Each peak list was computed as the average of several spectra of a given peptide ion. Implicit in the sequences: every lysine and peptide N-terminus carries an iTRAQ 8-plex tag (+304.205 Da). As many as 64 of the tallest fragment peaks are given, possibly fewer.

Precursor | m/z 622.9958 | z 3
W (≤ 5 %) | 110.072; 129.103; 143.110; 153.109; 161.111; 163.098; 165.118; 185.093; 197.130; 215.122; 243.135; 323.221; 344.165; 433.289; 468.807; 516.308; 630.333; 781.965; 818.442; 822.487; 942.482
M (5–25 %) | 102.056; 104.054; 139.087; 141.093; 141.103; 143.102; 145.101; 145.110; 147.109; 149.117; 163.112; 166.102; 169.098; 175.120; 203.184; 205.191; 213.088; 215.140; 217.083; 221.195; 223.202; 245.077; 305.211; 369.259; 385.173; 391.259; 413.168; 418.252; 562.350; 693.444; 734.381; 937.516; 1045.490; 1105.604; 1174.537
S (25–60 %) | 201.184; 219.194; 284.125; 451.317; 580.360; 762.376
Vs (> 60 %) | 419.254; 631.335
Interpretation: NPDMPADELEK
Estimated probability: 99%
Modified residues: only the fixed ones
Molecular formula: C66[13C]14H131N19[15N]2O27S
Calculated monoisotopic mass: 1865.9654 Da
Cleavages seen: 9 of 10
Species: Escherichia coli
What each peak is:
419.254: b1
631.335: b3
451.317: y1
284.125: int. PAD
762.376: b4
580.360: y2
141.103: int. PA-CO
104.054: immonium M
213.088: int. PD
413.168: int. PADE
169.098: int. PA
305.211: tag ion
102.056: immonium E
693.444: y3
245.077: int. DE
562.350: y2-H2O
734.381: a4
1045.490: b7
1174.537: b8
215.140: int. EL-CO
937.516: y5
217.083: int. DE-CO
391.259: a1
1105.604: y7
516.308: b2
243.135: int. EL
822.487: y4
185.093: int. PD-CO

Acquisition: The material is from Escherichia coli. The peptide ions were fragmented by HCD.